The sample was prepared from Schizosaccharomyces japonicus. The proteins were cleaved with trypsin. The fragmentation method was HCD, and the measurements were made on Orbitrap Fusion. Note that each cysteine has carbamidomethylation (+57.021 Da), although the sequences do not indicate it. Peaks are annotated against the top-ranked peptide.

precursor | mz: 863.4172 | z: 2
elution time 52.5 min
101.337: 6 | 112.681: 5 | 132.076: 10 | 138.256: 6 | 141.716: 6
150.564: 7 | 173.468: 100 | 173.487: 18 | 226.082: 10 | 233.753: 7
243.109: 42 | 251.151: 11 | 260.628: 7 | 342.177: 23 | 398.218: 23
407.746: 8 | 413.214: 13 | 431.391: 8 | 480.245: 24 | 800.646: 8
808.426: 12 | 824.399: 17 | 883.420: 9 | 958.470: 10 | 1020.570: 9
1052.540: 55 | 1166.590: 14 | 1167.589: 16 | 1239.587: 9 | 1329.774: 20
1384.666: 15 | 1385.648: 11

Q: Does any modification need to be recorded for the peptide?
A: Yes, as follows: oxidation on M5.

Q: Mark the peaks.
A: y(4) 480.245, y(7) 808.426, y(9) 1052.540, y(10) 1166.590, y(12) 1384.666, b(2) 243.109, b(3) 342.177, b(4) 413.214, b(2)-NH3 226.082, y(10) M+1 1167.589

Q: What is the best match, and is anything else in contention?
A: NQVAM(ox)NPFNTIFDAK
Est. probability: 99%
Could also be: none in contention

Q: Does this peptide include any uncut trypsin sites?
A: It has none.

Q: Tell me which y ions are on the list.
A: y4, y7, y9, y10 and y12.